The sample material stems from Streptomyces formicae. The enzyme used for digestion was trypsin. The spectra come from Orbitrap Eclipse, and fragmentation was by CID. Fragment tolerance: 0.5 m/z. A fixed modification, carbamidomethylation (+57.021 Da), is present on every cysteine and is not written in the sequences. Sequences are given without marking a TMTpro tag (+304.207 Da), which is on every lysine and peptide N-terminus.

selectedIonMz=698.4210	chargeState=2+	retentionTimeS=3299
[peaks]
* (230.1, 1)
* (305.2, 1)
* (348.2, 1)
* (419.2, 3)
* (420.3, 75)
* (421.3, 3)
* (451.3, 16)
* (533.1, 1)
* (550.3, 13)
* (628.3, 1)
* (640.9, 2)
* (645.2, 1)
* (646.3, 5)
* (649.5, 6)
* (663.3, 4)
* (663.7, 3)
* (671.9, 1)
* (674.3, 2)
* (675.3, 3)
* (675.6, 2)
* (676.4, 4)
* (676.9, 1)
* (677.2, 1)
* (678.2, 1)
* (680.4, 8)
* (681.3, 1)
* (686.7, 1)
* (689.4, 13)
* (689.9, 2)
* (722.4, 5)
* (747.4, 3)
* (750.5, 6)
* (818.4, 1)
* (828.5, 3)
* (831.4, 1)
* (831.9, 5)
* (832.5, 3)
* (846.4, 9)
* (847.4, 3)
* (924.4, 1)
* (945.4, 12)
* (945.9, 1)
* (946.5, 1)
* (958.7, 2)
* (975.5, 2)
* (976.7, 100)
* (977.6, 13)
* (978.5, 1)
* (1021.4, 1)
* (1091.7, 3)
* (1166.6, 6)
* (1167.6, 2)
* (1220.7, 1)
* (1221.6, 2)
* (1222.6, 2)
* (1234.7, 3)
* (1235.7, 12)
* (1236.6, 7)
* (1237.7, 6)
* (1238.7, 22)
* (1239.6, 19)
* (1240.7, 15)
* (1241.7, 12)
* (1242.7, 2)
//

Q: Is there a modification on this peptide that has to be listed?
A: Negative.

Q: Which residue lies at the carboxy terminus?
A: Lysine, symbol K.

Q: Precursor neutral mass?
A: Evaluating 2 × (m/z − 1.00728) gives 1394.827 Da.

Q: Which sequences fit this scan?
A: DPETVVK (0.99)

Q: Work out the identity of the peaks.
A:
- 451.3: y1
- 550.3: y2
- 649.5: y3
- 750.5: y4
- 976.7: y6
- 420.3: b1
- 646.3: b3
- 747.4: b4
- 846.4: b5
- 945.4: b6
- 828.5: b5-H2O
- 689.4: precursor-H2O²⁺
- 421.3: b1 M+1
- 847.4: b5 M+1
- 977.6: y6 M+1